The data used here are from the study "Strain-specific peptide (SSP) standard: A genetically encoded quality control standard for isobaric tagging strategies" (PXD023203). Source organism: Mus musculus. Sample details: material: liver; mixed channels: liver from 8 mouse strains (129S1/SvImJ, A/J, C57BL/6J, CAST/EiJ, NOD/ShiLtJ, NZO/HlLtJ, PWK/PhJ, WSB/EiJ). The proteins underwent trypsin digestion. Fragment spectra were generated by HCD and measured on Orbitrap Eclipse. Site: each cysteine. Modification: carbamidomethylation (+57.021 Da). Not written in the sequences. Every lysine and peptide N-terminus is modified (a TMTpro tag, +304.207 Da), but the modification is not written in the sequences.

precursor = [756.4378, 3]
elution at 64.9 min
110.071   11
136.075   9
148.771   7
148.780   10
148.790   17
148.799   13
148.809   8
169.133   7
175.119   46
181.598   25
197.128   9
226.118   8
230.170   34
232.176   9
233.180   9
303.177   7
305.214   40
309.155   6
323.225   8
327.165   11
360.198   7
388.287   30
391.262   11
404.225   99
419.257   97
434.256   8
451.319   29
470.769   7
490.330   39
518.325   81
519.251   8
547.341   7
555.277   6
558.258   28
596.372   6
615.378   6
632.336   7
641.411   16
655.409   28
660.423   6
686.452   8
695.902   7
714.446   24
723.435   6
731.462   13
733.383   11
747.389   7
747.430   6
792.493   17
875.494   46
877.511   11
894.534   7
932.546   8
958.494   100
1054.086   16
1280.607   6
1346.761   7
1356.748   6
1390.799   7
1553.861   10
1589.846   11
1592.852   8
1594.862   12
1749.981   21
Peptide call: NVPVYKPQTLDTQR
Conf.: 0.99
Modifications: only the fixed ones | Chemical formula: C89[13C]14H169N23[15N]4O29 | Theoretical neutral mass: 2266.2931 Da | Intensity explained: 67% | Backbone bonds with an ion: 12 of 13 | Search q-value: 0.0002 | From protein: Choline dehydrogenase, mitochondrial (Chdh, Q8BJ64) | Protein positions: 583-596 | Observed mass: 2266.292 Da
Fragment assignments: 136.075 (imm Y), 169.133 (internal VP-CO), 175.119 (y1), 197.128 (internal VP), 226.118 (internal PQ), 303.177 (y2), 305.214 (intact tag), 309.155 (internal PQT-H2O), 327.165 (internal PQT), 391.262 (a1), 404.225 (y3), 419.257 (b1), 490.330 (a2), 518.325 (b2), 519.251 (y4), 555.277 (internal PQTLD), 596.372 (internal YK), 615.378 (b3), 632.336 (y5), 655.409 (b6^2), 686.452 (a4), 695.902 (y9^2), 714.446 (b4), 733.383 (y6), 792.493 (internal PVYK), 875.494 (y12^2), 877.511 (b5), 932.546 (b11^2), 958.494 (y8), 1390.799 (y9), 1553.861 (y10), 1749.981 (y12)